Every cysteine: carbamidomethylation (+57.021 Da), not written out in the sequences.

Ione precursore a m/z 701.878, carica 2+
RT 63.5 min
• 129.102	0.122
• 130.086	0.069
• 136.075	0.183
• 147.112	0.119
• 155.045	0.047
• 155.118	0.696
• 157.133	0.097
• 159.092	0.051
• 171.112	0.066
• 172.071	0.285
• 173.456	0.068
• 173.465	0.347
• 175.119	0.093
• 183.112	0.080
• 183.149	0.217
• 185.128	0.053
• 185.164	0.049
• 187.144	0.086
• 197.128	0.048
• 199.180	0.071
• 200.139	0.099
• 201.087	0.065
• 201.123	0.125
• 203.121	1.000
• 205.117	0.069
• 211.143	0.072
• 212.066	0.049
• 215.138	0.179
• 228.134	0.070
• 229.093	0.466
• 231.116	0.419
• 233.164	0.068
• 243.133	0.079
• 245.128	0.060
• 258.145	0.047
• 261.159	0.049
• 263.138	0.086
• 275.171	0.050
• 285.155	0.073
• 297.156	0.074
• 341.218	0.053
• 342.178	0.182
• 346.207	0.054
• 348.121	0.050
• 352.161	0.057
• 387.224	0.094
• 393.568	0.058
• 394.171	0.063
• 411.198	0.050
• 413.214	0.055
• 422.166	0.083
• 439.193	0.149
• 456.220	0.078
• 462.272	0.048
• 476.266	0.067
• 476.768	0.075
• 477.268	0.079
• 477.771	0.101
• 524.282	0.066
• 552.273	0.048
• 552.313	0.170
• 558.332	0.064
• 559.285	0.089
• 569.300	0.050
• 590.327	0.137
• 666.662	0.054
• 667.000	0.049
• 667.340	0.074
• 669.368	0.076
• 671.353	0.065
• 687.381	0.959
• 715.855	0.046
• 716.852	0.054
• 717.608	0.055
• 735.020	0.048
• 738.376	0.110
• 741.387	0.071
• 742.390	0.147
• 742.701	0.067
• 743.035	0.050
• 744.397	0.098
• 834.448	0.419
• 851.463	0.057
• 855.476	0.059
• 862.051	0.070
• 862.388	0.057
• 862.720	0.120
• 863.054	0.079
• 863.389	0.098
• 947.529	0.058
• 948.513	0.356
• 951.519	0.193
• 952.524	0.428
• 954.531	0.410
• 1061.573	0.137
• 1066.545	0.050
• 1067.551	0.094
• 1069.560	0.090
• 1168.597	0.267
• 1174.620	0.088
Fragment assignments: y1 147.11, y2 275.17, y3 346.21, y5 590.33, y6 687.38, y7 834.45, y8 947.53, y9 1061.57, b2 172.07, b3 229.09, b4 342.18, b5 456.22, b6 569.30, y1-H2O 129.10, y1-NH3 130.09, y2-NH3 258.15, b2-NH3 155.05, b3-NH3 212.07, b5-NH3 439.19, b6-NH3 552.27, int GGL 228.13, int GLN 285.16, int LNI 341.22, int PPFA 413.21
Candidate peptides:
* NGGLNIFPPFAQK, probability 99%
Molecular formula: C66H99N17O17; Monoisotopic mass: 1401.7405 Da; Explained intensity: 29%; Bond coverage: 10 of 12; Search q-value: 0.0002

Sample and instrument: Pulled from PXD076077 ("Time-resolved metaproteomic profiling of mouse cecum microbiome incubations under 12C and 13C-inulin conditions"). The protease here was trypsin. Fragment spectra were generated by HCD and measured on Orbitrap Fusion.